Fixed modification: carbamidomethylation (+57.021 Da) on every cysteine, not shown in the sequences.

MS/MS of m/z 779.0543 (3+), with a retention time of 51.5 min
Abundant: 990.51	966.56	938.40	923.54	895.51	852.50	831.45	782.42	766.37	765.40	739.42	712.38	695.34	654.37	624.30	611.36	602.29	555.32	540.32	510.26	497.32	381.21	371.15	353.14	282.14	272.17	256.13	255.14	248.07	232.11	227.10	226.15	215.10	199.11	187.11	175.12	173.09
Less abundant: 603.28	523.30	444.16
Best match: unidentified

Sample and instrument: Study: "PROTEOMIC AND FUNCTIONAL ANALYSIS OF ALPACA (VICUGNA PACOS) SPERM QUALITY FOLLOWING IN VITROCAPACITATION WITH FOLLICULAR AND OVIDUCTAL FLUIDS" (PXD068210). The sample under study is from Vicugna pacos. Fluids centrifuged and filtered; 20 µg protein run into 10% SDS-PAGE, Coomassie stained, lane excised, reduced, alkylated, trypsin in-gel digested, Zip-Tip C18 desalted; nanoLC (EASY-nLC 1000) on Q Exactive, data-dependent MS/MS. Recorded for this sample: material: follicular fluid; time: preovulatory (7-9 mm follicles). The sample was digested using trypsin. Instrument: Q Exactive; fragmentation: HCD.